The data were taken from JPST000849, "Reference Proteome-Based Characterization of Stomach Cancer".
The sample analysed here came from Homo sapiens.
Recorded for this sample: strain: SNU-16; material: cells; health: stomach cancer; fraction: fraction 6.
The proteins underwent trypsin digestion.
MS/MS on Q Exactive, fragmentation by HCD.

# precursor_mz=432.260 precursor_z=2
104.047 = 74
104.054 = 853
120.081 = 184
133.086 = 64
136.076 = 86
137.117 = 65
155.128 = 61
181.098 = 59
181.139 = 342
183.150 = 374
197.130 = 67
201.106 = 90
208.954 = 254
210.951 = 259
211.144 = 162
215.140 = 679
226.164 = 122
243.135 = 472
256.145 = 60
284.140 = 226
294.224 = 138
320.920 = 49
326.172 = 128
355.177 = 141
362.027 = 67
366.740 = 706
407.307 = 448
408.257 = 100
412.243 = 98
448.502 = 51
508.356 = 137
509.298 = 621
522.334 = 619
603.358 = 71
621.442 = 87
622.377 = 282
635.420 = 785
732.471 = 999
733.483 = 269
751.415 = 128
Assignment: MPLDILR[+6.0201] (99%)
Mods: a heavy SILAC label on R7; Molecular formula: C32[13C]6H68N10O10S; Bond coverage: 6 of 6; Protein's organism: Homo sapiens; Residues whose order the peaks leave open: none
Peak identities:
104.047 = 74 unassigned
104.054 = 853 immonium M
120.081 = 184 unassigned
133.086 = 64 unassigned
136.076 = 86 unassigned
137.117 = 65 unassigned
155.128 = 61 unassigned
181.098 = 59 unassigned
181.139 = 342 y1
183.150 = 374 internal-PL-28
197.130 = 67 unassigned
201.106 = 90 a2
208.954 = 254 unassigned
210.951 = 259 unassigned
211.144 = 162 internal-PL
215.140 = 679 unassigned
226.164 = 122 unassigned
243.135 = 472 unassigned
256.145 = 60 unassigned
284.140 = 226 unassigned
294.224 = 138 y2
320.920 = 49 unassigned
326.172 = 128 internal-PLD
355.177 = 141 unassigned
362.027 = 67 unassigned
366.740 = 706 y6^2
407.307 = 448 y3
408.257 = 100 unassigned
412.243 = 98 unassigned
448.502 = 51 unassigned
508.356 = 137 unassigned
509.298 = 621 unassigned
522.334 = 619 y4
603.358 = 71 unassigned
621.442 = 87 unassigned
622.377 = 282 unassigned
635.420 = 785 y5
732.471 = 999 y6
733.483 = 269 unassigned
751.415 = 128 unassigned